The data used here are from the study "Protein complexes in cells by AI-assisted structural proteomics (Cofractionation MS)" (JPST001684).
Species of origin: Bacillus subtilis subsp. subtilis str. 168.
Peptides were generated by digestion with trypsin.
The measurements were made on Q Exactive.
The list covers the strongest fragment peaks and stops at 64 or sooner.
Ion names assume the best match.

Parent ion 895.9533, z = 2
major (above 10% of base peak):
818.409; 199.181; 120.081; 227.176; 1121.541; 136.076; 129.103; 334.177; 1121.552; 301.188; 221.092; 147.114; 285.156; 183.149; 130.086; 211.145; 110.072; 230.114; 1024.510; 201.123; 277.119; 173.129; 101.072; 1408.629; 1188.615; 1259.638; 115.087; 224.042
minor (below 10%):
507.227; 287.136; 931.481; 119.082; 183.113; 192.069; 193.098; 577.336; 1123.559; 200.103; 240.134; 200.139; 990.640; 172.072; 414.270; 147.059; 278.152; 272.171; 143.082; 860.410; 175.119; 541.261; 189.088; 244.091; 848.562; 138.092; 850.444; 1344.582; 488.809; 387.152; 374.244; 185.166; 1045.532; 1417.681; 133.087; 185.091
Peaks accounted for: 147.11 -> y1, 278.15 -> y2, 507.23 -> y4, 818.41 -> y7, 931.48 -> y8, 1045.53 -> y9, 1417.68 -> y12, 227.18 -> b2, 374.24 -> b3, 860.41 -> b7, 129.10 -> y1-18, 130.09 -> y1-17, 199.18 -> a2, 541.26 -> internal-PLTND, 101.07 -> imm(Q), 120.08 -> imm(F)
Proposed peptides:
- LLFEDQNIPLTNDMK (confidence 0.99)
Modifications: none; Elemental formula: C79H127N19O26S; Theoretical neutral mass: 1789.8920 Da; Explained intensity: 38%; Backbone bonds with an ion: 8 of 14; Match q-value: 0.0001; Protein: Putative HAD-hydrolase YfnB (yfnB, O06480); Position in protein: 28-42; Organism: Bacillus subtilis